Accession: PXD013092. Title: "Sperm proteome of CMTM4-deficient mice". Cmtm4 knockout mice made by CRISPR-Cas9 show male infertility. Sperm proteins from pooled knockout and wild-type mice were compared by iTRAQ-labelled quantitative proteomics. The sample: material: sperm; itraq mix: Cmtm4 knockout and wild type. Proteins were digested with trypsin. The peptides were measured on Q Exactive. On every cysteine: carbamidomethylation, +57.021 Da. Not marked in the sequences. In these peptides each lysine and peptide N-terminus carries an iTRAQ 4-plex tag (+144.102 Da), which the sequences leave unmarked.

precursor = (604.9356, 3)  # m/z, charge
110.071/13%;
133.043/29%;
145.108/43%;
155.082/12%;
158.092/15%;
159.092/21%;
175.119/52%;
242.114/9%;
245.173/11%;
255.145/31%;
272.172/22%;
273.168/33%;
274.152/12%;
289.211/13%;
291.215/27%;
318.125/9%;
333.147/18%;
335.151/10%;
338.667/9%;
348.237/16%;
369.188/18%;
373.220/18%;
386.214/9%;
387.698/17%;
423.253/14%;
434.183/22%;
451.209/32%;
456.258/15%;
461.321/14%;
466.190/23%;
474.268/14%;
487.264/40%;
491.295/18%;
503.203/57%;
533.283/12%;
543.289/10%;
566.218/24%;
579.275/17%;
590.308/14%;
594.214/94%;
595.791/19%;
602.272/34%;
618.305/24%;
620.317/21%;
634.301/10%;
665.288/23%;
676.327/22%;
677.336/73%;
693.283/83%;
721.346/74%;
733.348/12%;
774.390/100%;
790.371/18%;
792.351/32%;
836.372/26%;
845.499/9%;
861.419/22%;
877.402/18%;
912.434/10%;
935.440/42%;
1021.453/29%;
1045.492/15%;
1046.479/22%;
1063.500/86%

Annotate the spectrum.
133.043 = Imm-C(cam) | 145.108 = whole tag | 155.082 = internal-PG | 158.092 = y1-NH3 | 175.119 = y1 | 242.114 = internal-SPG | 255.145 = y2-NH3 | 272.172 = y2 | 274.152 = b1 | 369.188 = y3-NH3 | 386.214 = y3 | 387.698 = y7++ | 434.183 = b2 | 533.283 = y4 | 566.218 = a3 | 594.214 = b3 | 620.317 = y5 | 665.288 = a4 | 677.336 = y6 | 693.283 = b4 | 774.390 = y7 | 792.351 = b5 | 861.419 = y8 | 1021.453 = y9

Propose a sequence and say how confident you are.
1) ECCVVCSPGSFNPR	confident

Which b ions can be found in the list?
b1, b2, b3, b4 and b5.

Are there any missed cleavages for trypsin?
Zero missed sites.

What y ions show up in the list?
y1, y2, y3, y4, y5, y6, y7, y8 and y9.